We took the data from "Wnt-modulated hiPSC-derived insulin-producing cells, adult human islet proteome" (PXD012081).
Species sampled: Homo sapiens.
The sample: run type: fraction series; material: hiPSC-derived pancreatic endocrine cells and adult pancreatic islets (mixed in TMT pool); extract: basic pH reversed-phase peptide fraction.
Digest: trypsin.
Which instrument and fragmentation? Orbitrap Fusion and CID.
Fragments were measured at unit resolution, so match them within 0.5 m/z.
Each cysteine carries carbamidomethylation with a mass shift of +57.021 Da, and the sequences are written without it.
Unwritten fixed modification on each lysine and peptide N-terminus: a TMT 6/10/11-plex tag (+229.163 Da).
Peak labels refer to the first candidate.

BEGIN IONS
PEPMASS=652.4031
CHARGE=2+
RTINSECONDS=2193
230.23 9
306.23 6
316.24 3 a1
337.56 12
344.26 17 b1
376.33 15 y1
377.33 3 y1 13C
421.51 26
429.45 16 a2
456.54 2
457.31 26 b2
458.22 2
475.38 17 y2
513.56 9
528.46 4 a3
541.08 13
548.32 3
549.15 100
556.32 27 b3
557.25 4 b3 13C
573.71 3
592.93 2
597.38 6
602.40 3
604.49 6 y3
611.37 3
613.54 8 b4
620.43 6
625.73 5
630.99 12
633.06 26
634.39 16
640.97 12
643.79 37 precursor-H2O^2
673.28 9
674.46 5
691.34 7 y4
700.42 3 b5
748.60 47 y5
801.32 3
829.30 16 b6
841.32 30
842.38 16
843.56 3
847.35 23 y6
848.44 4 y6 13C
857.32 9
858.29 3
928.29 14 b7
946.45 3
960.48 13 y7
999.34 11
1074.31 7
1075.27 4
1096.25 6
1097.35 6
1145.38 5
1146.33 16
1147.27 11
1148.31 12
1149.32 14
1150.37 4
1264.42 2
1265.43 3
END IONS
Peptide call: NLVGSEVK (almost certain)
PTMs: only the fixed ones; Elemental formula: C52[13C]8H104N12[15N]2O17; Calculated monoisotopic mass: 1302.7913 Da; Precursor error: +0.3 ppm; Explained intensity: 40%; From protein: Lysine-specific demethylase 3A (KDM3A, Q9Y4C1); Position in protein: 189-196; Protein's organism: Homo sapiens; Stretches of unproven order: none